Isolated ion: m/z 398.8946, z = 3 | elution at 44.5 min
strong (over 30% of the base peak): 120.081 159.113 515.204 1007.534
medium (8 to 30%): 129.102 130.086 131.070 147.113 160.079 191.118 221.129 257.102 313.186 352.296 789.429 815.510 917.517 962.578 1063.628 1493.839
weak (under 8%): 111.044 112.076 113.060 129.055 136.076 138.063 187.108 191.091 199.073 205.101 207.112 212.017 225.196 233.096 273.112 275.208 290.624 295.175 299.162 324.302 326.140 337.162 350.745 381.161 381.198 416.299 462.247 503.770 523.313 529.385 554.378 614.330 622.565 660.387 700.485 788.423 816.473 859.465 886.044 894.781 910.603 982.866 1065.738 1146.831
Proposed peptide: MTFDGRLVKK (0.99)
Elemental formula: C53H91N15O14S
Precursor mass error: +2.4 ppm
Matched intensity: 26%
Backbone bonds with an ion: 6 of 9
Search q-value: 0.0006
Order taken from the database: G5-V8
Matched peaks: imm F at 120.081, y1-H2O at 129.102, y9 at 1063.628, y8 at 962.578, y1-NH3 at 130.086, y1 at 147.113, y7 at 815.510, y6²⁺ at 350.745, a2 at 205.101, y6 at 700.485, b2 at 233.096, y9-H2O²⁺ at 523.313, y2 at 275.208

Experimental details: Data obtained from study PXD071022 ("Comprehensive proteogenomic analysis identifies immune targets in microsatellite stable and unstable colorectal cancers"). The specimen is from Homo sapiens. Sample details: material: primary tumor tissue (colon); clinical group: gastrointestinal stromal tumor; extract: HLA class I peptides (W6/32 immunoprecipitation). The peptides were not produced by a protease digestion step. Instrument | Orbitrap Ascend.